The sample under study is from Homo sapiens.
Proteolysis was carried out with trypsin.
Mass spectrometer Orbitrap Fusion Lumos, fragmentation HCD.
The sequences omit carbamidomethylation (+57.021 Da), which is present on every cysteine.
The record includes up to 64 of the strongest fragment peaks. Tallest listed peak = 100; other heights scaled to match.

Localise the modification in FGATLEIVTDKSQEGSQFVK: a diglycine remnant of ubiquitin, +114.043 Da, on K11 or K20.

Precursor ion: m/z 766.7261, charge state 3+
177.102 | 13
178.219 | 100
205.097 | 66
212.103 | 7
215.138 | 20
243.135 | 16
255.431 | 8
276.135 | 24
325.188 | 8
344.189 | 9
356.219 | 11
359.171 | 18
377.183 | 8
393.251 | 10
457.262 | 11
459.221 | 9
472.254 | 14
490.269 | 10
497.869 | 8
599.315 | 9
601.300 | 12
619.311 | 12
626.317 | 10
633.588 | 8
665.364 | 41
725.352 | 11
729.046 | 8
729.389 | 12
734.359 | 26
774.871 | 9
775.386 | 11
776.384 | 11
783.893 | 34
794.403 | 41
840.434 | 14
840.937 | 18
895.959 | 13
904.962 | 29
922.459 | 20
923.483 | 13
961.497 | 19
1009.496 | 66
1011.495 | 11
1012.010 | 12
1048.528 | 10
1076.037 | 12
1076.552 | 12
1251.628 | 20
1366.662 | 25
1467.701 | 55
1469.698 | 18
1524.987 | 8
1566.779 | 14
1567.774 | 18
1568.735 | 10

What is seen for y6 at 665.364, y7 at 794.403 and y9 at 1009.496 fits K11 and does not fit K20. K11 bears the modification, and the peptide is FGATLEIVTDK(+114.04)SQEGSQFVK.

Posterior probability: 99%
Explained peaks:
m/z 177.102: a2
m/z 205.097: b2
m/z 215.138: internal TL
m/z 243.135: internal LE
m/z 276.135: b3
m/z 356.219: internal LEI
m/z 359.171: b4-18
m/z 377.183: b4
m/z 393.251: y3
m/z 459.221: internal TDK(+114.04)
m/z 472.254: b5-18
m/z 490.269: b5
m/z 601.300: b6-18
m/z 619.311: b6
m/z 626.317: y10^2
m/z 665.364: y6
m/z 725.352: y12-18^2
m/z 734.359: y12^2
m/z 775.386: y13-17^2
m/z 776.384: y7-18
m/z 783.893: y13^2
m/z 794.403: y7
m/z 840.434: y14^2
m/z 840.937: y14^2 iso1
m/z 895.959: y15-18^2
m/z 904.962: y15^2
m/z 922.459: y8
m/z 961.497: y16^2
m/z 1009.496: y9
m/z 1012.010: y17^2
m/z 1076.037: y19^2
m/z 1251.628: y10
m/z 1366.662: y11
m/z 1467.701: y12
m/z 1566.779: y13
m/z 1567.774: y13 iso1